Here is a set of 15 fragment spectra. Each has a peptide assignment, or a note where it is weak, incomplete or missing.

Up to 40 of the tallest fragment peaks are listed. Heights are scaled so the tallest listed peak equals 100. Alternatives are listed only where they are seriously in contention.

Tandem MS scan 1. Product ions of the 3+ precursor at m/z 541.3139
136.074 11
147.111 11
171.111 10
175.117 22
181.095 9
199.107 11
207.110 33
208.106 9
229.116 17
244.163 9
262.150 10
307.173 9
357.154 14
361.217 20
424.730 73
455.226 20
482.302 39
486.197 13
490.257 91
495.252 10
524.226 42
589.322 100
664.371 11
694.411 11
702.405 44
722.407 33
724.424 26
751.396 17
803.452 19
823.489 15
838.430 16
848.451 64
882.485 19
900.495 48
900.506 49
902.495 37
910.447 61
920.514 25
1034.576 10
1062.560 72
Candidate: KVPQVST[Dehydrated]PTLVEVSR
Match confidence: 45%
Close rivals: KVPQVS[Dehydrated]TPTLVEVSR (40%)
Precursor neutral mass: 1620.920 Da
Peak identities (best match):
y1 175.117
y2 262.150
y3 361.217
y4 490.257
y5 589.322
y6 702.405
y7 803.452
y8 900.506
b7 722.407
b9 920.514
y8-H2O 882.485
b9-H2O 902.495
internal PT-CO 171.111
internal T[Dehydrated]P 181.095
internal PT 199.107
internal VE 229.116
internal PQVST[Dehydrated] 495.252

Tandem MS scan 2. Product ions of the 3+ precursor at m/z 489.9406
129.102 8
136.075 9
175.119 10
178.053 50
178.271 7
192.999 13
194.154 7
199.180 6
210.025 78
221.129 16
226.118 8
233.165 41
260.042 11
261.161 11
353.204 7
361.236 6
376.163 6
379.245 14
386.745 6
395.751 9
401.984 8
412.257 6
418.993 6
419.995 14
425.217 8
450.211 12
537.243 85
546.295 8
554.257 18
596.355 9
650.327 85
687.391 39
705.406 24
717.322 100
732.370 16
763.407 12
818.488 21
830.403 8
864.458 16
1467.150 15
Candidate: KIHPQTIISGW[Dioxidation]R
Match confidence: 90%
PTMs: dioxidation on W11
Mass error: +0.4 ppm
Share of listed intensity explained: 41%
Precursor neutral mass: 1466.800 Da
Peak identities:
y1 175.119
y3 450.211
y4 537.243
y5 650.327
y6 763.407
y7 864.458
b3 379.245
b6 705.406
b6++ 353.204
b7 818.488
y2-NH3 376.163
b3-H2O 361.236
b6-H2O 687.391
internal PQ 226.118

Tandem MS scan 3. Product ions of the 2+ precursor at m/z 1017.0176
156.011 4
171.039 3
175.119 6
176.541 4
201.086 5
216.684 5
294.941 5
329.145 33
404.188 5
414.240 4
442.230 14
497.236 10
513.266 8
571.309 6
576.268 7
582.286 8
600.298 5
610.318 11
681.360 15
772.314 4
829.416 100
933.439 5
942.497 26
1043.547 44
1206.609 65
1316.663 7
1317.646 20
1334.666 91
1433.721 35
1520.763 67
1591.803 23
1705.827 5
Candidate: AEQLASVQYTLPK[Formyl]TAGGDR
Match confidence: 90%
PTMs: formylation on K13
Mass error: -0.9 ppm
Share of listed intensity explained: 84%
Precursor neutral mass: 2032.021 Da
Peak identities:
y1 175.119
y4 404.188
y6 576.268
y8 829.416
y9 942.497
y10 1043.547
y11 1206.609
y12 1334.666
y14 1520.763
y15 1591.803
b2 201.086
b3 329.145
b4 442.230
b5 513.266
b6 600.298
y12-H2O 1316.663
y12-NH3 1317.646
b6-H2O 582.286
b7-H2O 681.360

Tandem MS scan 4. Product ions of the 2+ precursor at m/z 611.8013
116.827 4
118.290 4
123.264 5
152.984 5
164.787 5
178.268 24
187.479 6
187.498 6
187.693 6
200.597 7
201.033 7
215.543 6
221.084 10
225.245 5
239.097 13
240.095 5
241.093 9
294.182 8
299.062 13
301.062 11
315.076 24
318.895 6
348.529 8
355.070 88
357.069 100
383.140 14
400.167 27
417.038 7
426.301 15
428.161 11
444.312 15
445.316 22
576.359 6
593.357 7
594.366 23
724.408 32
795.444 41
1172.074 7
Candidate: C[Pyro-carbamidomethyl]GNIASIMVFK
Match confidence: 75%
Precursor neutral mass: 1221.588 Da
Peak identities:
y2 294.182
y6 724.408
y7 795.444
b2 201.033
b3 315.076
b4 428.161
a4 400.167

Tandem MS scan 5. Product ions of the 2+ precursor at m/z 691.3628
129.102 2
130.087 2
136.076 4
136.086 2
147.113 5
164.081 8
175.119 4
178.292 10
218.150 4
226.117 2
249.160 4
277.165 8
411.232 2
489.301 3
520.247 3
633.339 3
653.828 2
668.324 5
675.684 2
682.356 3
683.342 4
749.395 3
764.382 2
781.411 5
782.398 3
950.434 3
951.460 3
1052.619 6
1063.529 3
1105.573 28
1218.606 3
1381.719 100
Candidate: [Delta:H(2)C(2)]-HLQDLMEGLTAK
Match confidence: 85%
PTMs: an acetaldehyde adduct on the N-terminus
Mass error: +2.8 ppm
Share of listed intensity explained: 76%
Precursor neutral mass: 1380.711 Da
Peak identities:
y1 147.113
y2 218.150
y5 489.301
y7 749.395
y10 1105.573
b1 164.081
b2 277.165
b4 520.247
b5 633.339
b6 764.382
b8 950.434
b9 1063.529
y1-H2O 129.102
y1-NH3 130.087
b11-NH3 1218.606
a1 136.086
p-H2O++ 682.356
p 1381.719

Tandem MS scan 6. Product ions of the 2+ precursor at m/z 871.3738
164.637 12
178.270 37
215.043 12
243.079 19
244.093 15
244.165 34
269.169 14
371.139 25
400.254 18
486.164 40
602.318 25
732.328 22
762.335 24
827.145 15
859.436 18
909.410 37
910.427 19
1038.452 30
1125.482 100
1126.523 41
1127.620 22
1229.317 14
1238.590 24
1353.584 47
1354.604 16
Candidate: EMQDLSEFC[Carbamidomethyl]SDK[Formyl]PK
Match confidence: 90%
PTMs: carbamidomethylation on C9 and formylation on K12
Mass error: -0.3 ppm
Share of listed intensity explained: 64%
Precursor neutral mass: 1740.733 Da
Peak identities:
y2 244.165
y3 400.254
y5 602.318
y6 762.335
y7 909.410
y8 1038.452
y9 1125.482
y11 1353.584
y12-H2O++ 732.328
b2-H2O 243.079
b3-H2O 371.139
b4-H2O 486.164
internal QD 244.093

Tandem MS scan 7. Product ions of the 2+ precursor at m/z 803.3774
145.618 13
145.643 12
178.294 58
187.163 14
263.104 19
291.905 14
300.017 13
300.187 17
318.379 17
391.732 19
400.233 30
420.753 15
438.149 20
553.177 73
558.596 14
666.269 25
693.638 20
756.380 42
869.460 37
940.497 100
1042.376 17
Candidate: C[Pyro-carbamidomethyl]FFDIAINNQPAGR
Match confidence: 40%
Precursor neutral mass: 1604.740 Da
Peak identities:
y4 400.233
y7 756.380
y8 869.460
y9 940.497
b3 438.149
b4 553.177
b5 666.269
internal FD 263.104

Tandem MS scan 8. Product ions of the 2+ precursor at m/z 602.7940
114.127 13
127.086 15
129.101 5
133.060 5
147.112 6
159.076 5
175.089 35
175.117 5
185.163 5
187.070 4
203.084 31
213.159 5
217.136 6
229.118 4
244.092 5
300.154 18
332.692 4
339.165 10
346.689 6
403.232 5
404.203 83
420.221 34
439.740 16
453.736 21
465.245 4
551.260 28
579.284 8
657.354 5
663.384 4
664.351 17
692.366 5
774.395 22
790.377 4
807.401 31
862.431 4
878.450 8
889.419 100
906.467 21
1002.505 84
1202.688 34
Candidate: AMLD[Dehydrated]QLMGTSR
Match confidence: 60%
Precursor neutral mass: 1203.573 Da
Peak identities:
y1 175.117
y4 420.221
y5 551.260
y6 664.351
y8 889.419
y9 1002.505
b2 203.084
y7-H2O 774.395
a2 175.089
internal GT 159.076
internal LD[Dehydrated]Q 339.165

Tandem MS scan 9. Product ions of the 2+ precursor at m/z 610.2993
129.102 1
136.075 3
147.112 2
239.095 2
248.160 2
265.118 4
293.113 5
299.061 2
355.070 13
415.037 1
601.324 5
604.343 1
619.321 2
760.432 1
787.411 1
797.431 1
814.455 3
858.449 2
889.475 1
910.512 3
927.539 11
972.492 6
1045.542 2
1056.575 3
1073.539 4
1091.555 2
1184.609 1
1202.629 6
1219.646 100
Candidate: DAGSEK[Formyl]SSGVVR
Match confidence: 40%
Precursor neutral mass: 1218.584 Da
Peak identities:
y6 604.343
y7 760.432
y8 889.475

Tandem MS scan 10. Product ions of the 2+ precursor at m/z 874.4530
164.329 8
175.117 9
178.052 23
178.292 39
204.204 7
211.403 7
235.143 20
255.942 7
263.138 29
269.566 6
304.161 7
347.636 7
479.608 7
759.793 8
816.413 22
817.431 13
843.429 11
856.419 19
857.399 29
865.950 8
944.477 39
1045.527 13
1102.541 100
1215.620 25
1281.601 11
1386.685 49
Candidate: VYVGNLGTGAGK[Formyl]GELER
Match confidence: 85%
PTMs: formylation on K12
Mass error: +0.8 ppm
Share of listed intensity explained: 62%
Precursor neutral mass: 1746.891 Da
Peak identities:
y1 175.117
y2 304.161
y7 816.413
y9 944.477
y10 1045.527
y11 1102.541
y12 1215.620
y14 1386.685
b2 263.138
b9-H2O 843.429
a2 235.143

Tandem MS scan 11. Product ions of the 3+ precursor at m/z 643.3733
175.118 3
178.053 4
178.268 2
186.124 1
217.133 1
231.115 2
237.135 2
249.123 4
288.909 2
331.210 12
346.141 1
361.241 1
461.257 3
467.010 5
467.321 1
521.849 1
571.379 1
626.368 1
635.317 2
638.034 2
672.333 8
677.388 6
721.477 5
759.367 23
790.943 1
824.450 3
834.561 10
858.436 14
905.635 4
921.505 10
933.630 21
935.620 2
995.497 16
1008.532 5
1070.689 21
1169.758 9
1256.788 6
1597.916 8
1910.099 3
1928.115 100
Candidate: RPLILQLVHVSPEDK[Formyl]R
Match confidence: 90%
PTMs: formylation on K15
Mass error: -1.2 ppm
Share of listed intensity explained: 82%
Precursor neutral mass: 1927.098 Da
Peak identities:
y1 175.118
y2 331.210
y5 672.333
y6 759.367
y7 858.436
y8 995.497
b6 721.477
b6++ 361.241
b7 834.561
b8 933.630
b8++ 467.321
b9 1070.689
b10 1169.758
b11 1256.788
b14 1597.916
b2-NH3 237.135
b14-NH3++ 790.943
a8 905.635
p 1928.115

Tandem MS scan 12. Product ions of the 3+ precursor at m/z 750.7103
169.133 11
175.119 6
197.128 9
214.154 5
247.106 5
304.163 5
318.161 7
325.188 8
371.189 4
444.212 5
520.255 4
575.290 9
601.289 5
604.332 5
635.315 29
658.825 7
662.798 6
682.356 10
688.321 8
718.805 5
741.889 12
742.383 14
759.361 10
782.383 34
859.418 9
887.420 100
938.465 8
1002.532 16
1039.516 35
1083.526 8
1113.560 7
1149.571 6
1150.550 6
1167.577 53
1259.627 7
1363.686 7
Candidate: SREDLSAQPVQTK[Formyl]FPAYER
Match confidence: 90%
PTMs: formylation on K13
Mass error: +0.6 ppm
Share of listed intensity explained: 81%
Precursor neutral mass: 2249.109 Da
Peak identities:
y1 175.119
y2 304.163
y5 635.315
y5++ 318.161
y6 782.383
y7 938.465
y8 1039.516
y8++ 520.255
y9 1167.577
y11 1363.686
y11++ 682.356
b5 601.289
b6 688.321
b7 759.361
b8 887.420
b8++ 444.212
b10 1083.526
y9-H2O 1149.571
y9-NH3 1150.550
y9-H2O++ 575.290
a8 859.418
internal PV-CO 169.133
internal PV 197.128
internal QPV 325.188

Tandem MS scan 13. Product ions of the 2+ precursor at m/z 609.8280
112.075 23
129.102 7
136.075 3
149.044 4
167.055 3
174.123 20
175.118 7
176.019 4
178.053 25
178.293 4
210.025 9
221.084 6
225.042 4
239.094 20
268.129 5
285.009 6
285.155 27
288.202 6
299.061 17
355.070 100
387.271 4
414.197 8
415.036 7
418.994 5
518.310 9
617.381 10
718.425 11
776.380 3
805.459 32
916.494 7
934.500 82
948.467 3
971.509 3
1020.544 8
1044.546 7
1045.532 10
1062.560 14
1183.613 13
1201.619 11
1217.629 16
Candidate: K[Formyl]QESTVMVLR
Match confidence: 90%
PTMs: formylation on K1
Mass error: -1.9 ppm
Share of listed intensity explained: 44%
Precursor neutral mass: 1217.641 Da
Peak identities:
y1 175.118
y2 288.202
y3 387.271
y4 518.310
y5 617.381
y6 718.425
y7 805.459
y8 934.500
y9 1062.560
b2 285.155
b3 414.197
b9 1044.546
y8-H2O 916.494
y9-NH3 1045.532
b2-NH3 268.129
a1 129.102

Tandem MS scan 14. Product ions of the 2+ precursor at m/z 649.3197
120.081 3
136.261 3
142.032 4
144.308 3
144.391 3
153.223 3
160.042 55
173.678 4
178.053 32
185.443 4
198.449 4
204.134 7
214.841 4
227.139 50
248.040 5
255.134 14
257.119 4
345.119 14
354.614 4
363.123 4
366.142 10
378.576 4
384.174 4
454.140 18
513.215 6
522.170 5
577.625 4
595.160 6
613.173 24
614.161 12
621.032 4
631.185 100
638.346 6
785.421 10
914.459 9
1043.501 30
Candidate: [Delta:H(2)C(2)]-DLEEFFSTVGK
Match confidence: 85%
PTMs: an acetaldehyde adduct on the N-terminus
Mass error: +0.8 ppm
Share of listed intensity explained: 29%
Precursor neutral mass: 1296.625 Da
Peak identities:
y2 204.134
y6 638.346
y7 785.421
y8 914.459
y9 1043.501
b2 255.134
b3 384.174
b4 513.215
a2 227.139
F immonium 120.081

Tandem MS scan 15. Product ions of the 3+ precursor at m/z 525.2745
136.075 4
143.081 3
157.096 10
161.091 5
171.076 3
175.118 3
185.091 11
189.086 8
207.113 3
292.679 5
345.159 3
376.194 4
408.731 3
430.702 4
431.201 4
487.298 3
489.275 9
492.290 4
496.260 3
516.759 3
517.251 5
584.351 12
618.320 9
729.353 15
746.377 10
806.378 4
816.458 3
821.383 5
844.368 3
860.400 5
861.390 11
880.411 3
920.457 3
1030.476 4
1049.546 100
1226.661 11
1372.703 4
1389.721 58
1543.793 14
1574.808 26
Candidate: [Delta:H(2)C(2)]-SAYQDRDKPAQIR
Match confidence: 75%
Precursor neutral mass: 1572.802 Da
Peak identities:
y1 175.118
y4 487.298
y5 584.351
y5++ 292.679
y8++ 492.290
y10 1226.661
y11 1389.721
b2 185.091
y11-NH3 1372.703
a2 157.096
Y immonium 136.075

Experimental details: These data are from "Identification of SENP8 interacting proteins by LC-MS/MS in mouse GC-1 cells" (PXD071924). Origin (species): Mus musculus. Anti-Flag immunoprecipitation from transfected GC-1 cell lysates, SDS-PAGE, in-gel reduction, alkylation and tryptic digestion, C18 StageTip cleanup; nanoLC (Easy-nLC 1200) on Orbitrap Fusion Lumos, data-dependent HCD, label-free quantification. Peptides were generated by digestion with trypsin. The instrument in this experiment was Orbitrap Fusion Lumos. Peaks come from MaxQuant's processed lists, in which most multiply charged fragments are given as 1+.